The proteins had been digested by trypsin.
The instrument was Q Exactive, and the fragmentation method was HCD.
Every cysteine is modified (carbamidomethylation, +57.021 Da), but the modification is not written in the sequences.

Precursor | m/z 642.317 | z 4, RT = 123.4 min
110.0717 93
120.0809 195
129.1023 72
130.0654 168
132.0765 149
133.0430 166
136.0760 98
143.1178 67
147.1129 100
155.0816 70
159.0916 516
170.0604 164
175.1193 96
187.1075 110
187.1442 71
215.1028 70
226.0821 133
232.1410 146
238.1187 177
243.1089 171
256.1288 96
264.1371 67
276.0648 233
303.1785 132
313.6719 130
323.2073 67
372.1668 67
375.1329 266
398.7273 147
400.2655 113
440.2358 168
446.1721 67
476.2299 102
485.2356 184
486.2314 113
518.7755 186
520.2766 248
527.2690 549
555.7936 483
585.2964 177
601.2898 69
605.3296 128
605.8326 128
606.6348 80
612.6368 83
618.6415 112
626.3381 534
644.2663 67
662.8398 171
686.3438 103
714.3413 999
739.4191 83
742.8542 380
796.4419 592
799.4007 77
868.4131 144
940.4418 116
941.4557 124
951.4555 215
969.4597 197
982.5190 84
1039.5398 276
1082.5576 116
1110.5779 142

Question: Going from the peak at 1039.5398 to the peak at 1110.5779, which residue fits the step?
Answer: A difference of 71.0381 is observed; it matches alanine (A), residue mass 71.0371.

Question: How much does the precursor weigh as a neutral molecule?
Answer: In daltons, 2565.239, from (m/z − 1.00728) × 4.

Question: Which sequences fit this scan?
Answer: {"VDRDVEPGTLCDVAGWGIVSHAGR": "confident"}

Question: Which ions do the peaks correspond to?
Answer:
110.0717	Imm-H
133.0430	Imm-C(cam)
155.0816	internal-PG
159.0916	Imm-W
175.1193	y1
187.1075	a2
215.1028	b2
232.1410	y2
238.1187	internal-PGT-H2O
256.1288	internal-PGT
264.1371	y5(2+)
276.0648	internal-CD
303.1785	y3
313.6719	y6(2+)
372.1668	internal-AGWG
375.1329	internal-CDV
398.7273	y8(2+)
440.2358	y4
446.1721	internal-CDVA
476.2299	b9-H2O(2+)
485.2356	b9(2+)
486.2314	b4
520.2766	y10(2+)
527.2690	y5
555.7936	y11(2+)
585.2964	b5
605.3296	y12(2+)
605.8326	y12(2+) isotope
626.3381	y6
644.2663	internal-PGTLCD
662.8398	y13(2+)
686.3438	a6
714.3413	b6
739.4191	y7
742.8542	y14(2+)
796.4419	y8
799.4007	y15(2+)
868.4131	b8
951.4555	b9-H2O
969.4597	b9
982.5190	y9
1039.5398	y10
1082.5576	b10
1110.5779	y11

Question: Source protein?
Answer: Complement factor D (CFD, F6YBP7), residues 145 to 168.

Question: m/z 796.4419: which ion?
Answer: You are looking at y8 at m/z 796.4419, which corresponds to the last 8 residues (GIVSHAGR), charge 1+.